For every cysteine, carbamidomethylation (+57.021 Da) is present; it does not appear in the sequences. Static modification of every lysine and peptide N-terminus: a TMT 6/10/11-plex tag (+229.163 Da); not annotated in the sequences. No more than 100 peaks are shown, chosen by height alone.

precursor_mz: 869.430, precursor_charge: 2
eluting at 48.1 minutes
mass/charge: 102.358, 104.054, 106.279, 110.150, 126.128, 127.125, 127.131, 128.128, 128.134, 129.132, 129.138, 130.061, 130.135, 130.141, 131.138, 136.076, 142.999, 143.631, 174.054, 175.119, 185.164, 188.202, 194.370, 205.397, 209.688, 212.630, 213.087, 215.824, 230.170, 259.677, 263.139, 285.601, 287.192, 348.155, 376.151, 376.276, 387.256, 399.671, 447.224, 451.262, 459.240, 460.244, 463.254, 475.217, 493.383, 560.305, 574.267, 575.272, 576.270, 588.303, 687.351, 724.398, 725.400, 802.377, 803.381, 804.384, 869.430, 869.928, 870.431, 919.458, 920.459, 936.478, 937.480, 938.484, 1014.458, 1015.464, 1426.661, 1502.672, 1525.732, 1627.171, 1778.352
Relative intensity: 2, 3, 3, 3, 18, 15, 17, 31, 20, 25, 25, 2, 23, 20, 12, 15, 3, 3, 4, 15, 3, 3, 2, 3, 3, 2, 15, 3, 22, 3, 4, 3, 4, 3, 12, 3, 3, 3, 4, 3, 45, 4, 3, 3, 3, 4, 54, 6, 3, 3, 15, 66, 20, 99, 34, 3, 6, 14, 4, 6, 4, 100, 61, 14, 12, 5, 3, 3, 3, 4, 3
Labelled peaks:
175.119,y1
724.398,y6
936.478,y8
287.192,b1
459.240,b3
574.267,b4
687.351,b5
802.377,b6
1014.458,b8
919.458,y8-NH3
869.430,parent++
213.087,int(DP)
263.139,int(YV)
376.151,int(PN(deam)Y)
463.254,int(YVLS)
475.217,int(PN(deam)YV)
588.303,int(PN(deam)YVL)
136.076,imm Y
230.170,cleaved tag
126.128,reporter
127.125,reporter
127.131,reporter
128.128,reporter
128.134,reporter
129.132,reporter
129.138,reporter
130.135,reporter
130.141,reporter
131.138,reporter
460.244,b3 M+1
575.272,b4 M+1
576.270,b4 M+2
725.400,y6 M+1
803.381,b6 M+1
804.384,b6 M+2
920.459,y8-NH3 M+1
937.480,y8 M+1
938.484,y8 M+2
1015.464,b8 M+1
Assignment: GGDDLDPN(deam)YVLSSR (0.90)
Theoretical neutral mass: 1736.8420 Da; Explained intensity: 89%; Bond coverage: 7 of 13; Residues the ladder does not order: G2-D3, P7-N8, Y9-S13

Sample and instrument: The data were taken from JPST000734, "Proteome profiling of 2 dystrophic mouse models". This sample is of Mus musculus origin. Sample details: strain: C57BL/6 background; material: tibialis anterior muscle; health: mixed: healthy and Duchenne muscular dystrophy models; multiplexed genotypes: wild type, mdx, mdx52 (3 mice each); fraction: IEF fraction 01. Digestion was done with trypsin. The measurements used Q Exactive as the mass spectrometer and HCD for fragmentation.